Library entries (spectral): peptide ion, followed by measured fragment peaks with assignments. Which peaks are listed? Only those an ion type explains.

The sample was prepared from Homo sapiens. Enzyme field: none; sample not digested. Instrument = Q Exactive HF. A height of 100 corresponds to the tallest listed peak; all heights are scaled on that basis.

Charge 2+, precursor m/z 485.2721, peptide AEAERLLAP
    70.066:21 "imm(P)"
    84.045:5 "imm(E-H2O)"
    86.097:30 "imm(L/I)"
    102.056:9 "imm(E)"
    116.071:100 "y1"
    157.134:5 "internal LA-CO"
    173.092:21 "a2"
    185.128:1 "internal LA"
    187.108:28 "y2"
    201.087:20 "b2"
    227.174:2 "internal LL"
    557.267:5 "b5"
    670.353:10 "b6"
    698.422:2 "y6"
    755.444:30 "a7"
    769.458:35 "y7"
    783.438:32 "b7"
    826.480:20 "a8"
    854.473:38 "b8"
Posterior probability: 0.99

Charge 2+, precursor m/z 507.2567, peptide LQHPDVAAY
    86.097:24 "imm(L/I)"
    110.072:16 "imm(H)"
    136.076:45 "imm(Y)"
    182.082:100 "y1"
    253.119:28 "y2"
    361.200:6 "b3-H2O"
    379.209:51 "b3"
    383.191:5 "internal PDVA"
    454.234:5 "internal PDVAA"
    591.288:8 "b5"
    690.358:25 "b6"
    733.405:10 "a7"
    761.395:25 "b7"
Posterior probability: 0.99

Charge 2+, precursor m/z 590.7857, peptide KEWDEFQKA
    84.045:10 "imm(E-H2O)"
    84.082:77 "imm(K-NH3)"
    101.072:12 "imm(Q)"
    101.108:6 "a1"
    120.081:23 "imm(F)"
    159.092:3 "imm(W)"
    201.123:8 "y2-NH3"
    218.150:42 "y2"
    240.135:50 "b2-H2O"
    241.118:2 "b2-NH3"
    245.077:3 "internal DE"
    257.161:3 "internal QK"
    258.145:8 "b2"
    276.135:2 "internal FQ"
    328.199:3 "y3-H2O"
    329.182:4 "y3-NH3"
    346.208:4 "y3"
    392.145:3 "internal DEF"
    413.146:3 "internal EWD-H2O"
    431.157:8 "internal EWD"
    444.225:7 "b3"
    493.277:4 "y4"
    559.252:12 "b4"
    578.225:3 "internal WDEF"
    622.320:10 "y5"
    670.284:4 "b5-H2O"
    671.262:4 "b5-NH3"
    688.293:14 "b5"
    737.345:14 "y6"
    807.364:4 "a6"
    817.353:6 "b6-H2O"
    835.365:27 "b6"
    906.394:5 "y7-NH3"
    923.427:39 "y7"
    946.396:7 "b7-NH3"
    963.423:47 "b7"
    1052.470:32 "y8"
    1180.563:100 "precursor"
Posterior probability: 0.99

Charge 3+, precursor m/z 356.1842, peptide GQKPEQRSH
    84.045:8 "imm(E-H2O)"
    84.081:92 "imm(K-NH3)"
    101.108:3 "imm(K)"
    110.072:29 "imm(H)"
    169.061:11 "b2-NH3"
    186.087:6 "b2"
    264.138:5 "y4 2+"
    368.672:4 "y6-NH3 2+"
    510.242:9 "y4-NH3"
    527.268:22 "y4"
    598.293:3 "internal PEQRS"
    638.299:7 "y5-H2O"
    656.309:24 "y5"
    753.363:100 "y6"
    864.430:5 "y7-NH3"
    881.453:12 "y7"
    992.488:23 "y8-NH3"
Posterior probability: 0.99

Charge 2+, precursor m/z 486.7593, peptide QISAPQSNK
    70.066:28 "imm(P)"
    84.045:4 "imm(Q-NH3)"
    84.082:9 "imm(K-NH3)"
    86.097:8 "imm(L/I)"
    101.072:7 "a1"
    129.103:23 "y1-H2O"
    147.113:6 "y1"
    169.098:5 "internal AP"
    214.156:31 "a2"
    224.140:8 "b2-H2O"
    225.124:5 "b2-NH3"
    242.150:5 "b2"
    261.156:3 "y2"
    311.171:5 "b3-H2O"
    312.156:15 "b3-NH3"
    348.188:16 "y3"
    382.209:7 "b4-H2O"
    476.247:5 "y4"
    555.288:3 "y5-H2O"
    556.274:6 "y5-NH3"
    573.300:100 "y5"
    644.335:4 "y6"
    731.369:37 "y7"
Posterior probability: 0.99

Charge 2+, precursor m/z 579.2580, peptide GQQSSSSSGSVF
    84.045:8 "imm(Q-NH3)"
    101.071:15 "imm(Q)"
    120.081:84 "imm(F)"
    159.113:4 "internal SV-CO"
    166.087:100 "y1"
    169.061:13 "b2-NH3"
    186.088:31 "b2"
    187.108:8 "internal SV"
    216.099:8 "internal QS"
    265.155:22 "y2"
    297.119:4 "b3-NH3"
    331.160:3 "internal SGSV"
    384.150:4 "b4-NH3"
    401.178:6 "b4"
    470.201:4 "b5-H2O"
    557.232:8 "b6-H2O"
    575.247:4 "b6"
    644.265:3 "b7-H2O"
    662.274:3 "b7"
    875.353:19 "b10-H2O"
    876.341:5 "b10-NH3"
    893.362:4 "b10"
Posterior probability: 0.99